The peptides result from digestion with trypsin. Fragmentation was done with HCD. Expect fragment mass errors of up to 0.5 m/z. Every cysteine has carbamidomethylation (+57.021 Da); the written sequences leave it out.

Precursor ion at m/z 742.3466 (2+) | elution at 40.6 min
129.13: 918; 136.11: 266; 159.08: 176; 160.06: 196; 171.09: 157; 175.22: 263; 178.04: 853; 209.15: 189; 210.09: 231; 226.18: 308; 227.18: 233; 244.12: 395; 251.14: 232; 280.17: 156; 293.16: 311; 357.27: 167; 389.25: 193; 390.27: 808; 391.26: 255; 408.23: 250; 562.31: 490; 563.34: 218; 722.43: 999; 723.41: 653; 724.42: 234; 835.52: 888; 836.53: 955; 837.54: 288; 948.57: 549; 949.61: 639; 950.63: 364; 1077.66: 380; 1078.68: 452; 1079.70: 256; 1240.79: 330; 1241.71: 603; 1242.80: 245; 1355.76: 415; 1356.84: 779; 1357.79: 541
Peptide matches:
#1 KDYELLCGDNTR - 99%
PTMs: only the fixed ones
Formula: C61H98N18O23S
Theoretical neutral mass: 1482.6773 Da
Explained intensity: 39%
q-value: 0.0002
Order taken from the database: G8-T11
Peak identities: immonium Y 136.11, y1 175.22, b2-H2O 226.18, b2 244.12, b3-H2O 389.25, y3 or b3-NH3 390.27, y5 562.31, y5 13C 563.34, y6 722.43, y7 835.52, y8 948.57, y9 1077.66, y10 1240.79, y11 1355.76